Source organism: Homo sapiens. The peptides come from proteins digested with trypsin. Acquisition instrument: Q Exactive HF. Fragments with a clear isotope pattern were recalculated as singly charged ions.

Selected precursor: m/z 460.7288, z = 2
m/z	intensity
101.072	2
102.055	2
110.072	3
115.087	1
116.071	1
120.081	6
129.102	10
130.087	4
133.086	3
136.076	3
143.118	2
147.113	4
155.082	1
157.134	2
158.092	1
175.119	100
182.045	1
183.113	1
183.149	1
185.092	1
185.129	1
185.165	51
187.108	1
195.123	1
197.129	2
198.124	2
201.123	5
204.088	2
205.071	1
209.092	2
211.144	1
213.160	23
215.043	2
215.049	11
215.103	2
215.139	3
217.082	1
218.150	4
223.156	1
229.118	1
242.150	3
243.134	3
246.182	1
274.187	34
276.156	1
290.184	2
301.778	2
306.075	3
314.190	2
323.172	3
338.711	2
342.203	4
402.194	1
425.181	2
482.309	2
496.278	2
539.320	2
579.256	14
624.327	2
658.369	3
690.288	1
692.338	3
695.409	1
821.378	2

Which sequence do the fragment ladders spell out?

At charge 2+, a precursor m/z of 460.7288 gives a neutral mass of 919.443 Da.

y ions, from the C-terminus, starting at water plus a proton (19.018):
y1 175.119: +156.101 = R
y2 274.187: +99.068 = V
y3 425.181: +150.994 = C(+47.98)
y5 579.256: +154.075 = a gap (could be G + P, in either order)
y7 821.378: +242.122 = a gap (could be E + L/I, or K + N, in either order)
The last y ion falls 99.07 short of MH+, which corresponds to V

The b series is read from the N-terminus and starts from a proton (1.007):
b2 213.160: +212.153 = a gap (could be L/I + V, in either order)
b3 342.203: +129.043 = E
b5 496.278: +154.075 = a gap (could be G + P, in either order)
Final b -> MH+ less water: 406.16 = an unread stretch

From b 213.160, y 821.378 and the neutral mass: 113.08 = L/I

Sequence with mass gaps: VLE[154.075 Da]C[Trioxidation]VR. Mass does not tell L from I, so L stands for either.

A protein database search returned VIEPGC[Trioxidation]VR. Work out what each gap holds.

Gap 154.075 -> PG (154.074)
The peptide's calculated mass is 919.443 Da.

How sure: 90%
Assignments: 102.055 [imm. E], 155.082 [internal PG], 158.092 [y1-NH3], 175.119 [y1], 185.165 [a2], 213.160 [b2], 215.139 [internal IE-CO], 243.134 [internal IE], 274.187 [y2], 306.075 [internal PGC[Trioxidation]], 342.203 [b3], 402.194 [y7-H2O^2+], 425.181 [y3], 496.278 [b5], 579.256 [y5], 690.288 [y6-H2O], 821.378 [y7]